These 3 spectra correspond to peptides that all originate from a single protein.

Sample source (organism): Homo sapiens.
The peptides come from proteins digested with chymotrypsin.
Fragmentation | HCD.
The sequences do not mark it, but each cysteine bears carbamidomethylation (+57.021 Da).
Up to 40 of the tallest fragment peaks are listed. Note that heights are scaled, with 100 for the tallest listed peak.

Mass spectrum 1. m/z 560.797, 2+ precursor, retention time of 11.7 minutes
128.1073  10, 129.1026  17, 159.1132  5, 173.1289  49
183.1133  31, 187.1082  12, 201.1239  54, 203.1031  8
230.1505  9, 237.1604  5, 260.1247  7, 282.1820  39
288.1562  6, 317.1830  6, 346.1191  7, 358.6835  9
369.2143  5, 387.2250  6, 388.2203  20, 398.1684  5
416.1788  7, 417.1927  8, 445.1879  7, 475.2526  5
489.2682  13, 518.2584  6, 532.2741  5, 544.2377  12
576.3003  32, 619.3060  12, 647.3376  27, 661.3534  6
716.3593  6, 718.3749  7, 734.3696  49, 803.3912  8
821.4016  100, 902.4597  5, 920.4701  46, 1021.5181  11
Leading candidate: VTVSSASTKGPS
Confidence: 0.99
Matched peaks: 821.4016: y9, 201.1239: b2, 734.3696: y8, 173.1289: a2, 920.4701: y10, 282.1820: b3-H2O, 576.3003: y6, 183.1133: b2-H2O, 647.3376: y7, 388.2203: y4, 489.2682: y5, 187.1082: int. VS, 1021.5181: y11, 358.6835: y8-H2O++, 230.1505: int. TK, 803.3912: y9-H2O, 203.1031: y2, 260.1247: y3, 716.3593: y8-H2O, 387.2250: b4, 317.1830: int. STK, 288.1562: int. TVS, 369.2143: b4-H2O, 159.1132: int. VS-CO, 902.4597: y10-H2O

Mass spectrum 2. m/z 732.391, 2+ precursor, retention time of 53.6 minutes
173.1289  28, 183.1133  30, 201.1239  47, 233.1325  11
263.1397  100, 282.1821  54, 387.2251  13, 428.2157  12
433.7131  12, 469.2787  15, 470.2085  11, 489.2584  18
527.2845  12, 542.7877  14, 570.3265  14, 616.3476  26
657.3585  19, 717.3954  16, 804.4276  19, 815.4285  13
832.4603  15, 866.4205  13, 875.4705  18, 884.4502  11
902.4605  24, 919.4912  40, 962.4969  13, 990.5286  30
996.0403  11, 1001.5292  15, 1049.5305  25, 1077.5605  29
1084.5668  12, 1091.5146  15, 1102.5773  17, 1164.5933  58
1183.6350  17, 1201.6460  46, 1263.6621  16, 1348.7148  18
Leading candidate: VTVSSASTKGPSVFP
Confidence: 0.99
Matched peaks: 263.1397: y2, 1164.5933: y12, 282.1821: b3-H2O, 201.1239: b2, 1201.6460: b13, 919.4912: y9, 183.1133: b2-H2O, 990.5286: y10, 1077.5605: y11, 173.1289: a2, 902.4605: y9-NH3, 1348.7148: b14, 1102.5773: b12, 1183.6350: b13-H2O, 1263.6621: y13, 832.4603: y8, 542.7877: b12-H2O++, 387.2251: b4, 815.4285: y8-NH3, 1084.5668: b12-H2O, 527.2845: b6-H2O

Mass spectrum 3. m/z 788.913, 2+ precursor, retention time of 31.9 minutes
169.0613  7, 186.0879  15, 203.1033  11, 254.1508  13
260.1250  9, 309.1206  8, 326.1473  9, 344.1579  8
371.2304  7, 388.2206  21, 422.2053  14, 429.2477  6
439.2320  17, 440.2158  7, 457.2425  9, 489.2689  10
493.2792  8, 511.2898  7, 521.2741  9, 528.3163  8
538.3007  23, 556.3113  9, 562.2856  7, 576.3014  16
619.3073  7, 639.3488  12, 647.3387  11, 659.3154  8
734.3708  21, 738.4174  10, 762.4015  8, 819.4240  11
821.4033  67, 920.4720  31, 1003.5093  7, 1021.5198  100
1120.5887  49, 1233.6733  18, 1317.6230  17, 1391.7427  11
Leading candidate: GQGTLVTVSSASTKGPS
Confidence: 0.99
Matched peaks: 1021.5198: y11, 821.4033: y9, 1120.5887: y12, 920.4720: y10, 538.3007: b6-H2O, 388.2206: y4, 734.3708: y8, 1233.6733: y13, 439.2320: b5-H2O, 576.3014: y6, 186.0879: b2, 639.3488: b7-H2O, 647.3387: y7, 1391.7427: y15, 203.1033: y2, 489.2689: y5, 738.4174: b8-H2O, 457.2425: b5, 556.3113: b6, 260.1250: y3, 326.1473: b4-H2O, 344.1579: b4, 528.3163: a6, 371.2304: int. GTLV, 440.2158: b5-NH3, 169.0613: b2-NH3, 1003.5093: y11-H2O, 429.2477: a5

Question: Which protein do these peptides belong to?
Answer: Immunoglobulin gamma-1 heavy chain (P0DOX5).

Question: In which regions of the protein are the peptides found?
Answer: GQGTLVTVSSASTKGPS (110-126), VTVSSASTKGPS (115-126), VTVSSASTKGPSVFP (115-129).

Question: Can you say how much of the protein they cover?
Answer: Residue count: 20 covered of 449 total (4%).